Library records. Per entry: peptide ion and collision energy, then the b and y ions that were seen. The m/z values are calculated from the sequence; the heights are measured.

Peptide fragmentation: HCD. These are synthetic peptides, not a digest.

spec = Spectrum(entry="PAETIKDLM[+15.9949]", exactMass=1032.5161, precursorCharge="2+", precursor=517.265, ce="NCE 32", peak_list=[(166.053, 91, "y1"), (169.097, 100, "b2"), (279.137, 18, "y2"), (298.140, 39, "b3"), (378.200, 11, "b7++"), (394.164, 7, "y3"), (399.187, 20, "b4"), (434.742, 9, "b8++"), (512.271, 8, "b5"), (522.259, 66, "y4"), (635.343, 30, "y5"), (736.391, 41, "y6"), (755.393, 14, "b7"), (865.434, 51, "y7"), (868.477, 9, "b8"), (936.471, 63, "y8")])

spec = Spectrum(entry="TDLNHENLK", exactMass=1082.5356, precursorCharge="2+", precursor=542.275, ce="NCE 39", peak_list=[(147.113, 97, "y1"), (217.082, 100, "b2"), (260.197, 28, "y2"), (320.674, 14, "y5++"), (330.166, 12, "b3"), (374.240, 36, "y3"), (377.696, 17, "y6++"), (434.238, 9, "y7++"), (444.209, 6, "b4"), (491.751, 11, "y8++"), (503.282, 32, "y4"), (581.268, 29, "b5"), (640.341, 42, "y5"), (710.310, 33, "b6"), (754.384, 27, "y6"), (824.353, 33, "b7"), (867.468, 12, "y7"), (937.437, 4, "b8"), (982.495, 5, "y8")])

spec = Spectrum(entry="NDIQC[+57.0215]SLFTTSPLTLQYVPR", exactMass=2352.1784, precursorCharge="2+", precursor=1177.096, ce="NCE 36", peak_list=[(175.119, 25, "y1"), (230.077, 100, "b2"), (272.172, 97, "y2"), (343.161, 96, "b3"), (371.240, 26, "y3"), (471.220, 29, "b4"), (534.303, 27, "y4"), (631.250, 10, "b5"), (662.362, 32, "y5"), (718.282, 6, "b6"), (775.446, 21, "y6"), (831.367, 2, "b7"), (876.494, 23, "y7"), (989.578, 4, "y8"), (1086.631, 94, "y9"), (1173.663, 63, "y10"), (1274.710, 61, "y11"), (1375.758, 87, "y12"), (1522.826, 78, "y13"), (1635.911, 18, "y14"), (1722.943, 18, "y15"), (1882.973, 10, "y16")])

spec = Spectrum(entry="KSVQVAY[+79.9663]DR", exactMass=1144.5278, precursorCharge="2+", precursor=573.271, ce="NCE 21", peak_list=[(175.119, 49, "y1"), (216.134, 17, "b2"), (315.203, 19, "b3"), (443.261, 13, "b4"), (509.224, 4, "y8++"), (533.176, 21, "y3"), (542.330, 40, "b5"), (604.213, 72, "y4"), (613.367, 14, "b6"), (703.281, 48, "y5"), (831.340, 22, "y6"), (930.408, 34, "y7"), (971.423, 56, "b8"), (1017.440, 100, "y8")])

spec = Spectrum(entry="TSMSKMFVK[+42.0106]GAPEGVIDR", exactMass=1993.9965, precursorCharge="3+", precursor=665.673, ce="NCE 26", peak_list=[(175.119, 4, "y1"), (189.087, 7, "b2"), (393.211, 58, "y7++"), (403.230, 2, "y3"), (428.730, 5, "y8++"), (502.298, 1, "y4"), (541.772, 2, "b9++"), (542.293, 8, "y10++"), (559.320, 15, "y5"), (570.283, 13, "b10++"), (605.802, 4, "b11++"), (665.362, 72, "y12++"), (688.362, 7, "y6"), (785.415, 100, "y7"), (794.929, 1, "y14++"), (813.363, 5, "b7"), (838.445, 8, "y15++"), (856.452, 5, "y8"), (903.966, 21, "y16++"), (912.432, 13, "b8"), (913.474, 32, "y9"), (947.482, 8, "y17++"), (1082.537, 2, "b9"), (1083.579, 7, "y10"), (1139.559, 6, "b10"), (1210.596, 14, "b11")])

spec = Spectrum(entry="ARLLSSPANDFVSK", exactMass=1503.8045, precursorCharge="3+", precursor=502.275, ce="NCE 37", peak_list=[(147.113, 13, "y1"), (228.146, 11, "b2"), (234.145, 50, "y2"), (271.176, 3, "b5++"), (333.213, 20, "y3"), (341.230, 13, "b3"), (439.224, 26, "y8++"), (454.314, 28, "b4"), (480.282, 19, "y4"), (541.346, 29, "b5"), (595.309, 15, "y5"), (628.378, 100, "b6"), (709.352, 38, "y6"), (780.389, 32, "y7"), (796.468, 9, "b8"), (877.441, 15, "y8"), (1025.537, 3, "b10")])

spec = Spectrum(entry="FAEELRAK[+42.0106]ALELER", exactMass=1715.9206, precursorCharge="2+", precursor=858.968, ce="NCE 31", peak_list=[(175.119, 80, "y1"), (219.113, 21, "b2"), (348.155, 16, "b3"), (417.246, 42, "y3"), (477.198, 16, "b4"), (529.785, 14, "b9++"), (546.288, 8, "y4"), (564.330, 5, "y9++"), (586.327, 7, "b10++"), (620.872, 100, "y10++"), (659.372, 15, "y5"), (685.394, 52, "y11++"), (730.409, 29, "y6"), (746.383, 14, "b6"), (749.915, 5, "y12++"), (785.433, 14, "y13++"), (900.515, 24, "y7"), (971.552, 54, "y8"), (987.526, 14, "b8"), (1058.563, 13, "b9"), (1171.647, 16, "b10"), (1300.690, 62, "b11"), (1413.774, 5, "b12"), (1542.816, 45, "b13")])

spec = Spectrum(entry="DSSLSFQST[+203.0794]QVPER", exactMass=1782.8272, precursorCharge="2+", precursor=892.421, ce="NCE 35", peak_list=[(175.119, 24, "y1"), (203.066, 5, "b2"), (290.098, 7, "b3"), (401.214, 95, "y3"), (500.283, 9, "y4"), (628.341, 15, "y5"), (932.468, 5, "y6"), (1019.500, 18, "y7"), (1147.559, 23, "y8"), (1294.627, 20, "y9"), (1381.659, 14, "y10"), (1581.776, 100, "y12")])

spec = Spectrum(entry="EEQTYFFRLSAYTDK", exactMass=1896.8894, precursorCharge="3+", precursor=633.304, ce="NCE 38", peak_list=[(147.113, 100, "y1"), (259.092, 12, "b2"), (262.140, 100, "y2"), (363.187, 67, "y3"), (387.151, 4, "b3"), (477.256, 11, "y8++"), (488.199, 1, "b4"), (526.251, 20, "y4"), (550.790, 34, "y9++"), (597.288, 12, "y5"), (624.325, 56, "y10++"), (684.320, 13, "y6"), (705.856, 31, "y11++"), (756.380, 21, "y12++"), (797.404, 9, "y7"), (820.409, 4, "y13++"), (953.505, 4, "y8"), (1100.573, 8, "y9"), (1247.642, 10, "y10"), (1410.705, 6, "y11"), (1511.753, 3, "y12")])

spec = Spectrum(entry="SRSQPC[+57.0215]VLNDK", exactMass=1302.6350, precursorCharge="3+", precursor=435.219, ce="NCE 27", peak_list=[(147.113, 7, "y1"), (230.119, 3, "b4++"), (244.140, 5, "b2"), (245.137, 4, "y4++"), (262.140, 13, "y2"), (278.646, 22, "b5++"), (294.671, 1, "y5++"), (331.172, 6, "b3"), (358.661, 11, "b6++"), (376.183, 24, "y3"), (408.195, 5, "b7++"), (423.213, 50, "y7++"), (459.231, 100, "b4"), (489.267, 70, "y4"), (556.284, 6, "b5"), (588.335, 60, "y5"), (716.314, 15, "b6"), (748.366, 18, "y6"), (815.383, 4, "b7"), (845.419, 11, "y7")])

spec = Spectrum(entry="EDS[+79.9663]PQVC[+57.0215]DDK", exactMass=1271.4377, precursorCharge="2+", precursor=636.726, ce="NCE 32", peak_list=[(147.113, 13, "y1"), (245.077, 5, "b2"), (262.140, 44, "y2"), (377.167, 23, "y3"), (412.075, 6, "b3"), (431.192, 27, "y7++"), (537.197, 100, "y4"), (636.266, 68, "y5"), (764.324, 18, "y6"), (861.377, 35, "y7"), (1028.375, 2, "y8")])

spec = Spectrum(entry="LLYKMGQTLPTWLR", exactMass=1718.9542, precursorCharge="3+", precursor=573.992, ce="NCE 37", peak_list=[(175.119, 19, "y1"), (227.175, 16, "b2"), (288.203, 4, "y2"), (336.695, 11, "y5++"), (390.239, 1, "b3"), (474.282, 9, "y3"), (575.330, 17, "y4"), (649.374, 1, "b5"), (665.869, 2, "y11++"), (672.383, 100, "y5"), (785.467, 4, "y6"), (834.454, 4, "b7"), (886.515, 5, "y7"), (935.502, 5, "b8"), (1071.595, 4, "y9"), (1202.635, 5, "y10")])

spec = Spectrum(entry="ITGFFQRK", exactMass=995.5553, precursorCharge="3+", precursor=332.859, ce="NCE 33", peak_list=[(147.113, 16, "y1"), (215.139, 3, "b2"), (272.160, 2, "b3"), (289.674, 18, "y4++"), (303.214, 9, "y2"), (363.208, 12, "y5++"), (391.719, 12, "y6++"), (431.272, 42, "y3"), (442.243, 3, "y7++"), (578.341, 100, "y4"), (725.409, 23, "y5"), (782.431, 24, "y6")])

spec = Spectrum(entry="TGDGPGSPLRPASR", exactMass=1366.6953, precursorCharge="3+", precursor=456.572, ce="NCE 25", peak_list=[(159.076, 26, "b2"), (175.119, 2, "y1"), (274.103, 14, "b3"), (331.125, 7, "b4"), (350.217, 1, "y6++"), (398.743, 10, "y7++"), (430.241, 3, "y4"), (442.259, 6, "y8++"), (470.770, 12, "y9++"), (519.296, 59, "y10++"), (547.807, 100, "y11++"), (605.320, 74, "y12++"), (633.831, 49, "y13++")])